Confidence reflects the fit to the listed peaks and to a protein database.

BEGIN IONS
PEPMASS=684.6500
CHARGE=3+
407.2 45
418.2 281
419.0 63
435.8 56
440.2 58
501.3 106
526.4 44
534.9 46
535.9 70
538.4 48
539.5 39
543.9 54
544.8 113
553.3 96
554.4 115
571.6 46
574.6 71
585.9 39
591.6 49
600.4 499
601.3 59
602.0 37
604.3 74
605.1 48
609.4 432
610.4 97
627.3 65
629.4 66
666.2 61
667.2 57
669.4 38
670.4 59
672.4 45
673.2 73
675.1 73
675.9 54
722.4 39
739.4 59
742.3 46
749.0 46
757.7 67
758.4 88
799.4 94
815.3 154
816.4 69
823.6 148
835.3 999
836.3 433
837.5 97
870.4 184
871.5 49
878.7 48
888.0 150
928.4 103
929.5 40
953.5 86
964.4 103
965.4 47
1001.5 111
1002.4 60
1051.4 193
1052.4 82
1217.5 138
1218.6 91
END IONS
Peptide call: KVEEALEAMSEPEAMEMK (prob. 99%)
Modifications: none; Precursor mass error: +1.0 ppm; Bond coverage: 10 of 17
Peak assignments: 407.2 -> y3, 418.2 -> y7 2+, 435.8 -> b8 2+, 501.3 -> b9 2+, 526.4 -> y9 2+, 538.4 -> y4, 544.8 -> b10 2+, 591.6 -> y10 2+, 600.4 -> b11-H2O 2+, 609.4 -> b11 2+, 627.3 -> y11 2+, 670.4 -> b6, 722.4 -> b13 2+, 799.4 -> b7, 823.6 -> b15 2+, 835.3 -> y7, 836.3 -> y7 13C, 870.4 -> b8, 871.5 -> b8 13C, 888.0 -> b16 2+, 953.5 -> b17 2+ or y17-H2O 2+, 964.4 -> y8, 965.4 -> y8 13C, 1001.5 -> b9, 1002.4 -> b9 13C, 1051.4 -> y9, 1052.4 -> y9 13C, 1217.5 -> b11, 1218.6 -> b11 13C

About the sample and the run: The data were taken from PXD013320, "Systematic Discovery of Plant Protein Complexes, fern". Sampled organism(s): Ceratopteris richardii. Protease: trypsin. Instrument used: Orbitrap Fusion. MS2 resolution: low (0.5 m/z tolerance).